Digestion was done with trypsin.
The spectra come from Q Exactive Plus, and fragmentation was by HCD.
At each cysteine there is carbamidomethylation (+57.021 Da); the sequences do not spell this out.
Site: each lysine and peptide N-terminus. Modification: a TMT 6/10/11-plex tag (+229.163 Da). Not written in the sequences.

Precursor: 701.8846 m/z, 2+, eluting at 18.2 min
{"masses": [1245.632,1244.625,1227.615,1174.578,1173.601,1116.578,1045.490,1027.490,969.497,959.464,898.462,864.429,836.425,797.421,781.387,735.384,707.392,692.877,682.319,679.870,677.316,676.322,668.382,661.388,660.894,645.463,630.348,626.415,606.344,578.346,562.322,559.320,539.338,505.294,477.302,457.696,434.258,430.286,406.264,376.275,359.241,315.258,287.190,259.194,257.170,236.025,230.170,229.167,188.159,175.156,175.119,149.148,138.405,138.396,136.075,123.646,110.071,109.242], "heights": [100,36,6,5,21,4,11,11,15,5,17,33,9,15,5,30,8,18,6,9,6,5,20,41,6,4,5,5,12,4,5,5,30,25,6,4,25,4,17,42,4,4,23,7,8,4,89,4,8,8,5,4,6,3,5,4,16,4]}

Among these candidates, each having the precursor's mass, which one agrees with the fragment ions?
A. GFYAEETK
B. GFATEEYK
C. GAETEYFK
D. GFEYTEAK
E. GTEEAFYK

B
Matching the b and y ions to the spectrum gives 6 for A, 14 for B, 4 for C, 6 for D and 6 for E.

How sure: very high
Labelled peaks:
136.075 imm. Y
230.170 cleaved tag
259.194 a1
287.190 b1
376.275 y1
406.264 a2
434.258 b2
477.302 a3
505.294 b3
539.338 y2
578.346 a4
606.344 b4
668.382 y3
692.877 precursor-18(2+)
707.392 a5
735.384 b5
797.421 y4
864.429 b6
898.462 y5
969.497 y6
1027.490 b7
1116.578 y7